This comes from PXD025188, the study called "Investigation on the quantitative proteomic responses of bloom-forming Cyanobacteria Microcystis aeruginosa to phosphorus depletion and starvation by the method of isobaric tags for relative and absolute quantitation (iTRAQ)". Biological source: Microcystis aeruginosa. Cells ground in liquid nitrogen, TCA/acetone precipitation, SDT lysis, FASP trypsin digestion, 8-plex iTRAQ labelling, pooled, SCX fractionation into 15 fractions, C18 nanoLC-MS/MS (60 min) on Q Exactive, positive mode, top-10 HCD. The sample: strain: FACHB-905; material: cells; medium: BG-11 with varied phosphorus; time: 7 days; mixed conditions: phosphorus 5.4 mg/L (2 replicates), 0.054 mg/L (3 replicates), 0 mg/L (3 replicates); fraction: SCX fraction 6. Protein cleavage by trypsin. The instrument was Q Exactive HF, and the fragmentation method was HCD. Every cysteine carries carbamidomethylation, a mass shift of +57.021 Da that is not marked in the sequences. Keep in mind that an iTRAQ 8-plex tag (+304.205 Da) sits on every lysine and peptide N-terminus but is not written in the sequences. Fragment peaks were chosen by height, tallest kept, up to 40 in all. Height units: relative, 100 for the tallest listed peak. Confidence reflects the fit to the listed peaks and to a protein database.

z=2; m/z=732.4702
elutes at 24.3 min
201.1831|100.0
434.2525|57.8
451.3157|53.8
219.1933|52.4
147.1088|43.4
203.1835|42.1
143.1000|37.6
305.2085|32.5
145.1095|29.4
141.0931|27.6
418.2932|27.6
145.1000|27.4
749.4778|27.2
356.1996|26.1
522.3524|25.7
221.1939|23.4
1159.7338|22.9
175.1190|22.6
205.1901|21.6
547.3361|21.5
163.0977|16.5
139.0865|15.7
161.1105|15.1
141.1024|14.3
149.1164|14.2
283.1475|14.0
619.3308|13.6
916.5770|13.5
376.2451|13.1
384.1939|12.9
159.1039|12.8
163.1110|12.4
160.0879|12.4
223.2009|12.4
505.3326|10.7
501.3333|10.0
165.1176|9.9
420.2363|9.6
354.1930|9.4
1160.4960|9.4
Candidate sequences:
1) PVTIGGIAK	0.70
Observed mass: 1462.926 Da
Explained peaks: y1+ (451.3157), b2+ (501.3333), y2-NH3+ (505.3326), y2+ (522.3524), y5+ (749.4778)